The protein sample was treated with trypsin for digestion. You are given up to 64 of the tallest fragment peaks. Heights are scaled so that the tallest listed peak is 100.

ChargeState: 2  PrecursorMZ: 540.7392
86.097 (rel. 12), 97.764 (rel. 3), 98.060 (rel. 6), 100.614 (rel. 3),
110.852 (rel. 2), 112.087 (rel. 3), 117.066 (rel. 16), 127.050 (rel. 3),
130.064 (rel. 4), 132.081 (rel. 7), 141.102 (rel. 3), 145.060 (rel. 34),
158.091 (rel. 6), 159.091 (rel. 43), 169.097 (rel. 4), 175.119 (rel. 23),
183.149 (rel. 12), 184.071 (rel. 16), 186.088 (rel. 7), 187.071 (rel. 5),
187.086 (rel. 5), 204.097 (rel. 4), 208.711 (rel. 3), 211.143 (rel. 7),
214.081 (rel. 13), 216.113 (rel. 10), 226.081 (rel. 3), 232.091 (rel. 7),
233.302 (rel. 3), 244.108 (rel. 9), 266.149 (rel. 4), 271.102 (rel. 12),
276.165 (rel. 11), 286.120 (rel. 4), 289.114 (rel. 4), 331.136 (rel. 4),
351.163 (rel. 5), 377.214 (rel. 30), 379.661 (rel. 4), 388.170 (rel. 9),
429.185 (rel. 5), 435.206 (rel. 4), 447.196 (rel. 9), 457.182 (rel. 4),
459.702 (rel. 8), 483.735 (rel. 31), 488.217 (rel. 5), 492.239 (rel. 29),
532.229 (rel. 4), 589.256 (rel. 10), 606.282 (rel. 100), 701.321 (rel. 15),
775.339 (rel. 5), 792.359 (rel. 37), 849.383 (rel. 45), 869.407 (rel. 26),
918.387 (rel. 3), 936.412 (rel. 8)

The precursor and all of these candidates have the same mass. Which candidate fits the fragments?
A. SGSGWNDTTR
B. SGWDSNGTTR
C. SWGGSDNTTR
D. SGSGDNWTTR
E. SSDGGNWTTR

A - SGSGWNDTTR. The number of matched b and y ions is 11 for A, 6 for B, 5 for C, 9 for D and 3 for E.

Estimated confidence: 0.99
Ions assigned: 112.087 is imm(R-NH3), 117.066 is a2, 127.050 is b2-H2O, 145.060 is b2, 158.091 is y1-NH3, 159.091 is imm(W), 175.119 is y1, 204.097 is a3, 214.081 is b3-H2O, 216.113 is internal-GW-CO, 232.091 is b3, 244.108 is internal-GW, 271.102 is b4-H2O, 276.165 is y2, 289.114 is b4, 331.136 is internal-SGW, 377.214 is y3, 388.170 is y6-NH3++, 457.182 is b5-H2O, 459.702 is y8-H2O++, 488.217 is y9-H2O++, 492.239 is y4, 532.229 is precursor-NH3++, 589.256 is y5-NH3, 606.282 is y5, 775.339 is y6-NH3, 792.359 is y6, 849.383 is y7, 936.412 is y8